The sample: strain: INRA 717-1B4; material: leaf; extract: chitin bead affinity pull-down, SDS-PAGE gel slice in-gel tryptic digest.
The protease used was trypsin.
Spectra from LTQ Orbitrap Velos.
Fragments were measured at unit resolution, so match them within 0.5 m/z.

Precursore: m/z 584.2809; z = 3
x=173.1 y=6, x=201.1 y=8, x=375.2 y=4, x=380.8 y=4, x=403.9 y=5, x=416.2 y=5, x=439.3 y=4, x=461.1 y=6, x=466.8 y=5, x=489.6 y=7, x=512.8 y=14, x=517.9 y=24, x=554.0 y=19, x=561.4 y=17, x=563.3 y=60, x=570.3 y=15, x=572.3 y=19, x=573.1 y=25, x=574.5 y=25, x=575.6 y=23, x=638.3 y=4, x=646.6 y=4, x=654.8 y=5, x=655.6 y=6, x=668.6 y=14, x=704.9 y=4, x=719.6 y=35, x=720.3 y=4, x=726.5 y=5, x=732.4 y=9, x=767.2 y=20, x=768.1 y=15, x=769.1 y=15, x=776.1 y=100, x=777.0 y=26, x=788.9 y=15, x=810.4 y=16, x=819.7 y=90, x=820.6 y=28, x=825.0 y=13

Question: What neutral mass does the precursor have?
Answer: Multiplying (m/z − 1.00728) by 3 gives a neutral mass of 1749.821 Da.

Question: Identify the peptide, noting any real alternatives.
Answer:
* ISLEKDSGDDQM[Oxidation]QLR	firm

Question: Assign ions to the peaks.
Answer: 173.1 (a2) | 201.1 (b2) | 403.9 (y6^2) | 416.2 (y3) | 461.1 (y7^2) | 489.6 (y8^2) | 517.9 (y13^3) | 563.3 (y4) | 654.8 (y11^2) | 668.6 (b12^2) | 719.6 (y12^2) | 732.4 (b13^2) | 776.1 (y13^2) | 788.9 (b14^2) | 810.4 (y14-H2O^2) | 819.7 (y14^2)

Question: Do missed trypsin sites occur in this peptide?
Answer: The missed-cleavage count is 1, with no cut after K5.

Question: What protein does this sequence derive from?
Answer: Uncharacterized protein (POPTR_008G100600v4, A0ACC0SKU4, Populus trichocarpa), residues 3503 to 3517; the same sequence is also encoded elsewhere (other genes: 3).

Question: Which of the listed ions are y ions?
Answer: y3, y4, y6, y7, y8, y11, y12, y13 and y14.